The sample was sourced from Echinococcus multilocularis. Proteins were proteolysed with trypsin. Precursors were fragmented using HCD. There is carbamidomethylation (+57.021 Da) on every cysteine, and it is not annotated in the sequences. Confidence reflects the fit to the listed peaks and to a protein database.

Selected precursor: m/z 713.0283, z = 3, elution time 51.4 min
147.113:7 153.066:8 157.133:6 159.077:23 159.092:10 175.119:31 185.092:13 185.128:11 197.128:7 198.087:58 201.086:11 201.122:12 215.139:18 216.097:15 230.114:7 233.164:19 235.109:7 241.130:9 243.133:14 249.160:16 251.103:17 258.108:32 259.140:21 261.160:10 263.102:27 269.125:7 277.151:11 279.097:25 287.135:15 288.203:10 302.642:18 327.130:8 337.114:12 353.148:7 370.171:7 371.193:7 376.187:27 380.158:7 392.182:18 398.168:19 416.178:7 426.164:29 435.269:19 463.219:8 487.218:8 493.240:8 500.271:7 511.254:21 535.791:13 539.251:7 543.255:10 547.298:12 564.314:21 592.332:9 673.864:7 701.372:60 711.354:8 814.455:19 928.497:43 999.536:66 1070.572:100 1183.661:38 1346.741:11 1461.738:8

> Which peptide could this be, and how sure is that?
GTGAELFDYLAANIHEFLR - secure

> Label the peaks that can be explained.
y1 at 175.119, y2 at 288.203, y3 at 435.269, y4 at 564.314, y5 at 701.372, y6 at 814.455, y7 at 928.497, y8 at 999.536, y8^2 at 500.271, y9 at 1070.572, y9^2 at 535.791, y10 at 1183.661, y10^2 at 592.332, y11^2 at 673.864, y12 at 1461.738, b2 at 159.077, b3 at 216.097, b4 at 287.135, b5 at 416.178, b3-H2O at 198.087, b4-H2O at 269.125, b5-H2O at 398.168, b6-H2O at 511.254, a4 at 259.140, int(LA-CO) at 157.133, int(LA) at 185.128, int(AE) at 201.086, int(EL-CO) at 215.139, int(TGA) at 230.114, int(LF-CO) at 233.164, int(FD-CO) at 235.109, int(EL) at 243.133, int(DY-CO) at 251.103, int(GAE) at 258.108, int(LF) at 261.160, int(FD) at 263.102, int(DY) at 279.097, int(GAEL) at 371.193, int(LFD) at 376.187, int(DYL) at 392.182, int(FDY) at 426.164, int(DYLA) at 463.219, int(LFDY) at 539.251